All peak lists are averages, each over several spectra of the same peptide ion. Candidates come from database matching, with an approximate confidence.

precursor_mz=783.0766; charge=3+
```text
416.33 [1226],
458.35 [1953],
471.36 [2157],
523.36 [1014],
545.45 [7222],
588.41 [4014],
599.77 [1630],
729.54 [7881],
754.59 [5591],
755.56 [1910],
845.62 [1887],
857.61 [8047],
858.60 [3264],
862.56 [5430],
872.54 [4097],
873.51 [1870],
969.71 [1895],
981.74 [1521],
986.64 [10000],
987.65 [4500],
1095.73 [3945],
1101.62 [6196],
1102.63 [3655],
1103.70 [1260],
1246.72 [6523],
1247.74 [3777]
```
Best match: SLHHISNTPNPYEQAISIIGR (confidence 0.99)
Mods: none
Molecular formula: C103H163N31O32
Matched intensity: 76%
Bond coverage: 9 of 20
Explained peaks:
458.35: y4
545.45: y5
588.41: b5
599.77: b11²⁺
729.54: y7
845.62: b15²⁺
857.61: y8
858.60: y8+i
862.56: a8
872.54: b8-H2O
969.71: b9-H2O or y9-NH3
986.64: y9
1101.62: b10
1102.63: b10+i
1246.72: y11
1247.74: y11+i

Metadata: Source organism: Zea mays. Fragmented using HCD. Fragment m/z values are accurate only to about 0.5.